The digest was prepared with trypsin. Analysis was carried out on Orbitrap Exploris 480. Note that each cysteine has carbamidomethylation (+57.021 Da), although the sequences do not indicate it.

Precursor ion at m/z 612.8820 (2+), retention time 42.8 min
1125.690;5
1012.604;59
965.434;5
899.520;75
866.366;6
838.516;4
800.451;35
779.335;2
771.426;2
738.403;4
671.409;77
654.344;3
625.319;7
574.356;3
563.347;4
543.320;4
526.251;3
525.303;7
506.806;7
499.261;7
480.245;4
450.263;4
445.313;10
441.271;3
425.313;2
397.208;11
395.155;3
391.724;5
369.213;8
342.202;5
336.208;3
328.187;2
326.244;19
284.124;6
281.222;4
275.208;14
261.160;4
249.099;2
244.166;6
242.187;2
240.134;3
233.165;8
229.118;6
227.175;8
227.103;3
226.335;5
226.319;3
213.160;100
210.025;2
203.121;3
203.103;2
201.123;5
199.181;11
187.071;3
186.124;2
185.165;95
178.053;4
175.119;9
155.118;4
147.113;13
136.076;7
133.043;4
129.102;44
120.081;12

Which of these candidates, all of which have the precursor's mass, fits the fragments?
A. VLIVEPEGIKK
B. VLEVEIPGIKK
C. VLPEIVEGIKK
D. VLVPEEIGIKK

VLIVEPEGIKK, choice A. Matched ions (b and y): 16 for A, 10 for B, 9 for C and 8 for D.

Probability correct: 99%
Fragment annotation: 147.113 = y1; 275.208 = y2; 445.313 = y4; 574.356 = y5; 671.409 = y6; 336.208 = y6^2; 800.451 = y7; 899.520 = y8; 450.263 = y8^2; 1012.604 = y9; 506.806 = y9^2; 1125.690 = y10; 563.347 = y10^2; 213.160 = b2; 326.244 = b3; 425.313 = b4; 129.102 = y1-H2O; 391.724 = y7-H2O^2; 185.165 = a2; 187.071 = internal EG; 199.181 = internal LI-CO; 201.123 = internal VE-CO; 227.103 = internal EP; 227.175 = internal LI; 229.118 = internal VE; 242.187 = internal IK; 284.124 = internal PEG; 342.202 = internal IVE; 397.208 = internal PEGI; 525.303 = internal PEGIK